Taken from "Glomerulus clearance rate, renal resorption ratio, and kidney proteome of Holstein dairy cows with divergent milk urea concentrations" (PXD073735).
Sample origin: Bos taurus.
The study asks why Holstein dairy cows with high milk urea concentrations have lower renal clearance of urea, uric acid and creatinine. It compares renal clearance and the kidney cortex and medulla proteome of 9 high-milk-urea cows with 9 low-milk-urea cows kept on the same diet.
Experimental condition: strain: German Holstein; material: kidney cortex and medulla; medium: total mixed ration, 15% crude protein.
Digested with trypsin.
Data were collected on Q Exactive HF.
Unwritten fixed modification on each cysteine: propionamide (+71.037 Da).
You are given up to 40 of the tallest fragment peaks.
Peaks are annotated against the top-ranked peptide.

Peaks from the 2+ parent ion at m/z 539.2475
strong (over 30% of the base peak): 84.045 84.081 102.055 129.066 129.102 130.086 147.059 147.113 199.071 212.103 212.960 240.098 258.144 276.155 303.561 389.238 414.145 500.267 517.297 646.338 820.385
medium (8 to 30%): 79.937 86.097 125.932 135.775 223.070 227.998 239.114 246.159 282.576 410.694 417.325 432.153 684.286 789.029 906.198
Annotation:
147.113 y1 +K
276.155 y2 +E
389.238 y3 +L
517.297 y4 +Q
646.338 y5 +E
820.385 y6 +C
410.694 y6++
432.153 b3 +EQC
129.102 y1-H2O
130.086 y1-NH3
258.144 y2-H2O
500.267 y4-NH3
240.098 b2-H2O
414.145 b3-H2O
102.055 a1
84.045 imm(E-H2O)
84.081 imm(K-NH3)
86.097 imm(L/I)
Best candidate: EQCEQLEK
Chance of being right: 99%
Modified residues: only the fixed ones; Elemental formula: C43H72N12O18S; Theoretical neutral mass: 1076.4808 Da; Error: -0.4 ppm; Intensity explained: 59%; Cleavages seen: 6 of 7; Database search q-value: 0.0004; Precursor neutral mass: 1076.480 Da; Order not fixed by the main ion series: E1-Q2